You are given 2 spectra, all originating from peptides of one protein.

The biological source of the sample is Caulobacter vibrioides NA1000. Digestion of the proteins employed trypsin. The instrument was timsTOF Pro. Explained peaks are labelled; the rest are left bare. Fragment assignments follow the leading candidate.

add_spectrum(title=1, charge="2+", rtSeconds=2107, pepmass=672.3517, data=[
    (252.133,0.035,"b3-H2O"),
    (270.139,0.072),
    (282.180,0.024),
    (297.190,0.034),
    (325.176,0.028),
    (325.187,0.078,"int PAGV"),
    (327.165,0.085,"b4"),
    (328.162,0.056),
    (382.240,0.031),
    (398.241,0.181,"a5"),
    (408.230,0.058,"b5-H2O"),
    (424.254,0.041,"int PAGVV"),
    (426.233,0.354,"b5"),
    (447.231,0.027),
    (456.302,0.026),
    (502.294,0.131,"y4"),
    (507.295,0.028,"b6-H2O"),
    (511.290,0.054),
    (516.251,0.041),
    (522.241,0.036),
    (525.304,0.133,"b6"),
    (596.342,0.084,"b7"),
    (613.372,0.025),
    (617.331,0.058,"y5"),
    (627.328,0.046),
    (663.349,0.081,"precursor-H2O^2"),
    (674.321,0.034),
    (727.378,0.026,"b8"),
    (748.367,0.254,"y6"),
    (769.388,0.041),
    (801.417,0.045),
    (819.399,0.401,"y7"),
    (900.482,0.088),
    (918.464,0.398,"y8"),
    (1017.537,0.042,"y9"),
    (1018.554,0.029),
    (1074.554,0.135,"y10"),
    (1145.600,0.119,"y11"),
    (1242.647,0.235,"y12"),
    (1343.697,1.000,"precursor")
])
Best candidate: TPAGVVAMDVVER
How sure: 0.99

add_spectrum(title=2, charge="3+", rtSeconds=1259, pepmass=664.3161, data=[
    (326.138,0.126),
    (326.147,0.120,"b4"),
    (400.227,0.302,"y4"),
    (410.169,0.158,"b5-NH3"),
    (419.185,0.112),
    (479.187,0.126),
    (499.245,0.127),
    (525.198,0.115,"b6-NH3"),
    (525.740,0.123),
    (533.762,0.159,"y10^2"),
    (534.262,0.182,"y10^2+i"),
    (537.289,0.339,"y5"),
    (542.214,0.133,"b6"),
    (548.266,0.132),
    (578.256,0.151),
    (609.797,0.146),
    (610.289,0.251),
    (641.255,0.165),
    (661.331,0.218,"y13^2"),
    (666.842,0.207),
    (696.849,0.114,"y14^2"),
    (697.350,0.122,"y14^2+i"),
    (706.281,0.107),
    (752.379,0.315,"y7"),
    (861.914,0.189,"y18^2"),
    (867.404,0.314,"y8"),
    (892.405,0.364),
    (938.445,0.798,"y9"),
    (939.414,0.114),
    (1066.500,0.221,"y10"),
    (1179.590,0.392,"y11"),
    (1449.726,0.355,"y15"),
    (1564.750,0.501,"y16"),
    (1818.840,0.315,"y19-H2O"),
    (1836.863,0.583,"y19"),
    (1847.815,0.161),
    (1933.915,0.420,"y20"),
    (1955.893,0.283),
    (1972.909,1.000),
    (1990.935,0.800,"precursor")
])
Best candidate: GPNGTDGAAALQADSQHGPAR
How sure: 0.99

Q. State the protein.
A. Translocation and assembly module TamB C-terminal domain-containing protein (CCNA_01676, A0A0H3C8I6).

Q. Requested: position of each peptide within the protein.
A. GPNGTDGAAALQADSQHGPAR (635-655), TPAGVVAMDVVER (1112-1124).

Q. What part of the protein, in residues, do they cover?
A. They cover 34 of 1373 residues (2%).